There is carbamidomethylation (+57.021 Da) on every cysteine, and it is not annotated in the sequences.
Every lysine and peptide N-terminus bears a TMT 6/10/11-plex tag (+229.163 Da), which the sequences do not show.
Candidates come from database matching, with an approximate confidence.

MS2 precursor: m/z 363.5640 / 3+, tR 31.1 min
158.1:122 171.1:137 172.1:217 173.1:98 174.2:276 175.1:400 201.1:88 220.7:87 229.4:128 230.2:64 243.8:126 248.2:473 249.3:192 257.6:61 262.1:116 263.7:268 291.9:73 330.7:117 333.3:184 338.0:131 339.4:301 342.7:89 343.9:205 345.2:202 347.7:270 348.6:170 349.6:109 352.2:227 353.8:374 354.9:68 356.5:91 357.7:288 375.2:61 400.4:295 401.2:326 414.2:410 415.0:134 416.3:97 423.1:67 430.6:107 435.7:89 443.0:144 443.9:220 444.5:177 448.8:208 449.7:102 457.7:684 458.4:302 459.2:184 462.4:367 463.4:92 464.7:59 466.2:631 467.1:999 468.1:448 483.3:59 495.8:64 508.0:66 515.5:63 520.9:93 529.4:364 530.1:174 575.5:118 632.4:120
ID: IGLARSSR - probable, 90%
Modifications: only the fixed ones; Calculated mass: 1087.6665 Da; Precursor mass error: +3.4 ppm; Bonds covered: 3 of 7; Protein match: CLIP-associating protein 1 (Clasp1, Q80TV8); Neutral mass: 1087.670 Da; Order not shown by the fragments: I1-G2, L3-S6
Annotation: 175.1 [y1], 262.1 [y2], 345.2 [y6^2], 400.4 [b2], 414.2 [b6^2], 457.7 [b7^2], 357.7 [parent-H2O^3]

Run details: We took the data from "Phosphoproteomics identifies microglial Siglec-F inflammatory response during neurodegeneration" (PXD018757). Species: Mus musculus. Phosphoproteomics of mouse models of neurodegeneration (CK-p25, 5XFAD, Tau P301S) in hippocampus and cortex, compared with wild-type or control mice. TMT-multiplexed peptides were enriched for phosphotyrosine, MAPK/CDK substrate motifs or global phosphopeptides. Experimental condition: method: TMT labelled, phosphopeptide enrichment, LC-MS/MS. Proteolysis was carried out with trypsin. Fragmentation technique: CID. The fragment scans are low resolution (about ±0.5 m/z).